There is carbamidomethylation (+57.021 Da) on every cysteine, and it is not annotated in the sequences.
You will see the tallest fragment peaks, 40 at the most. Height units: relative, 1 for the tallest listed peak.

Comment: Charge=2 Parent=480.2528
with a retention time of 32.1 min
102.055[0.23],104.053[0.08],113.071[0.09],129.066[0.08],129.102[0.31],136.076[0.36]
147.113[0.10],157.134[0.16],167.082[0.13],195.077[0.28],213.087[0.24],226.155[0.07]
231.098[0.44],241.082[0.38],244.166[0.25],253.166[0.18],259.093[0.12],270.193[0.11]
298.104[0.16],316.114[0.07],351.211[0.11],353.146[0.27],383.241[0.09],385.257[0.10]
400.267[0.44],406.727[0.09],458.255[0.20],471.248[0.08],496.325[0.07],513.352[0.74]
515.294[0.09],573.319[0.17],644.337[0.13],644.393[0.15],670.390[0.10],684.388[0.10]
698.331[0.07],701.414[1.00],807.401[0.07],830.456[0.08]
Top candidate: EEGMIRPK (confident)
Modifications: none
Chemical formula: C40H70N12O13S
Monoisotopic mass: 958.4906 Da
Bond coverage: 7 of 7
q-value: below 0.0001
Taxon: Fusobacterium nucleatum
Neutral mass: 958.491 Da
Assigned peaks:
m/z 701.414: y(6)
m/z 513.352: y(4)
m/z 231.098: a(2)
m/z 400.267: y(3)
m/z 241.082: b(2)-18
m/z 129.102: y(1)-18
m/z 244.166: y(2)
m/z 102.055: a(1)
m/z 458.255: GMIR internal
m/z 298.104: b(3)-18
m/z 644.393: y(5)
m/z 259.093: b(2)
m/z 270.193: IR internal
m/z 351.211: y(6)^2+
m/z 147.113: y(1)
m/z 684.388: y(6)-17
m/z 383.241: y(3)-17
m/z 406.727: y(7)-18^2+
m/z 471.248: precursor-18^2+
m/z 830.456: y(7)
m/z 104.053: M immonium
m/z 226.155: y(2)-18
m/z 496.325: y(4)-17
m/z 698.331: b(6)-18
m/z 316.114: b(3)

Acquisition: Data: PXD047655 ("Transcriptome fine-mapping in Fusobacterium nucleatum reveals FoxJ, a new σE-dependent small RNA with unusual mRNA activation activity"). Sampled organism(s): Fusobacterium nucleatum subsp. nucleatum ATCC 23726. The sample: strain: ATCC 23726; material: cells; genome: NZ_CP028109.1. Cleaved with trypsin. MS instrument: Orbitrap Fusion | fragmentation: HCD.